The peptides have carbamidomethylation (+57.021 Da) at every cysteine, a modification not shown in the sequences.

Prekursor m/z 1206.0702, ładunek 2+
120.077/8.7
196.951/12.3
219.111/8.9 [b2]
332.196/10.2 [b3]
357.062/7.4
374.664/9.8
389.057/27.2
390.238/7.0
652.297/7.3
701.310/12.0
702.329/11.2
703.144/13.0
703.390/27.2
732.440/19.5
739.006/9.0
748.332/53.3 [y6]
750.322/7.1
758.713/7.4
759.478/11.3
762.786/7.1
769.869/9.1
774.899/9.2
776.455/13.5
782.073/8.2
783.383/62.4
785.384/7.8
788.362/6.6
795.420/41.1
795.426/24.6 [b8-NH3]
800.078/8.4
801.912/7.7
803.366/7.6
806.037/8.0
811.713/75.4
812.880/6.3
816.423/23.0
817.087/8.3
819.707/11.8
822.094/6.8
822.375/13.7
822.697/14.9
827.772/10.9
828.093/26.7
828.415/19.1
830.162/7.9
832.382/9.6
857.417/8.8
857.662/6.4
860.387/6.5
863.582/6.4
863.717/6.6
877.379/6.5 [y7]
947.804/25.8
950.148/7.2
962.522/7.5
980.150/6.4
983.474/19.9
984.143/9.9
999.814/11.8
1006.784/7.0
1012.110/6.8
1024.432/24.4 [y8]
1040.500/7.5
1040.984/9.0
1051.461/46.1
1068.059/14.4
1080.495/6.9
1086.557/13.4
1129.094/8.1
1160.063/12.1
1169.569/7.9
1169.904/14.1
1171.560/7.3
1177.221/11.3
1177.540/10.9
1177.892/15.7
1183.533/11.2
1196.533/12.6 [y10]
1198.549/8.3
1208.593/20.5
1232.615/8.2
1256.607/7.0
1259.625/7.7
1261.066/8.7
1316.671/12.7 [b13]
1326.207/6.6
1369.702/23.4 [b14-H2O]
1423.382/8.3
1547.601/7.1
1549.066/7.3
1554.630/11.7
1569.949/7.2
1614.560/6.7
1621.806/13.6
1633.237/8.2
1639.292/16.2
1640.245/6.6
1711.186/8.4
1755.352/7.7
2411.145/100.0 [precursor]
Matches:
1. FAIPLAQAGCSVTAFEPSEEMR	90%
Mods: only the fixed ones
Calculated monoisotopic mass: 2410.1297 Da
Bonds covered: 7 of 21
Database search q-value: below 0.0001
Protein: SAM-dependent methyltransferase (CSP5_1828, A0A1N5WH18)
Location: 61-82
Precursor neutral mass: 2410.126 Da

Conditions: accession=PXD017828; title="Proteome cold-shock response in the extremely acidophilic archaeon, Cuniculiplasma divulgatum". Origin (species): Cuniculiplasma divulgatum. Cells bead-beaten in ammonium bicarbonate with protease inhibitors; RapiGest denaturation, DTT/iodoacetamide, overnight trypsin digestion; glycophosphorylase B standard spiked; nanoACQUITY UPLC with SYNAPT G2-Si label-free quantification. enzyme=trypsin.